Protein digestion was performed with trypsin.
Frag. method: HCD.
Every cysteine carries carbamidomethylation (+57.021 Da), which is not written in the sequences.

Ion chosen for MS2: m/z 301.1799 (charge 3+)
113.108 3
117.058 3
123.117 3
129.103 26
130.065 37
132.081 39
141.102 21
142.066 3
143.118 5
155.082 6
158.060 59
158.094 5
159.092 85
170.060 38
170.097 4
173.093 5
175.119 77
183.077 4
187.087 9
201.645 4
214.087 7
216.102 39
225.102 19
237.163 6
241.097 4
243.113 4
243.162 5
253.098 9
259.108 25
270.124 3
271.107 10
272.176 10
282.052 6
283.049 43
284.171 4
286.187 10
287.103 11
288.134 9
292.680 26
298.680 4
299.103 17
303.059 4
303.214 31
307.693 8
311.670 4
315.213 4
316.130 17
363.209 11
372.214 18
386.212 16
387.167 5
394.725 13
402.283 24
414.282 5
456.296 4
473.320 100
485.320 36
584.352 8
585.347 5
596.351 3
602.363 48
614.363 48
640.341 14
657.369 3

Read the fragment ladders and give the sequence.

The neutral mass of the precursor (m/z 301.1799, 3+) is 900.518 Da.

y series from the C-terminal end, starting value H2O + H+ (19.018):
y1 175.119: +156.101 = R
y2 303.214: +128.095 = K
y3 402.283: +99.069 = V
y4 473.320: +71.037 = A
y5 602.363: +129.043 = E
From the final y ion to the whole peptide (MH+): 299.16 = a gap consistent with L/I + W

Result: {299.16}EAVKR, incomplete where a mass is shown.

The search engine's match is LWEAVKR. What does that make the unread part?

The gap of 299.16 is LW, calculated 299.163.
Calculated mass 900.518 Da; observed 900.518 Da.

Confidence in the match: 0.99
Assignments: y1-NH3 (158.09), immonium W (159.09), y1 (175.12), y3(2+) (201.65), y4(2+) (237.16), a2 (272.18), y2-NH3 (286.19), internal WE-CO (288.13), y5-H2O(2+) (292.68), y2 (303.21), internal WE (316.13), y6-NH3(2+) (386.21), internal WEA (387.17), y6(2+) (394.73), y3 (402.28), y4-NH3 (456.30), y4 (473.32), y5-H2O (584.35), y5 (602.36)